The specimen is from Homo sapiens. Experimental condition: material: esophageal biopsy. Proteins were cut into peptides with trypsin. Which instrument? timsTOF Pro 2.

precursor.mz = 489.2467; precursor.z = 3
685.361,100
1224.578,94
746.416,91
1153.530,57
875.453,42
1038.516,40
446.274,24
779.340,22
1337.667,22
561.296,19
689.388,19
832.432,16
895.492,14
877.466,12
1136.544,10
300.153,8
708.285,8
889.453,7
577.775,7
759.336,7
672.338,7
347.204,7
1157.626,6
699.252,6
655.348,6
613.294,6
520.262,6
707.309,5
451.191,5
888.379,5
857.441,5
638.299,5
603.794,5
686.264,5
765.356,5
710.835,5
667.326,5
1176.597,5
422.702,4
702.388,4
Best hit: GALADYEGKDVATR, probability 0.99
Elemental formula: C62H100N18O23; Monoisotopic mass: 1464.7209 Da; Bonds covered: 10 of 13; From protein: Zinc finger protein 185 (ZNF185, O15231); Position in protein: 403-416; Protein's organism: Homo sapiens; Measured neutral mass: 1464.718 Da; Residues the ladder does not order: G1-A2, A12-R14
Labelled peaks:
1224.578  y11
746.416  y7
1153.530  y10
875.453  y8
1038.516  y9
446.274  y4
1337.667  y12
561.296  y5
689.388  y6
300.153  internal-LAD
759.336  b8-H2O
347.204  y3
857.441  y8-H2O
603.794  y11-H2O++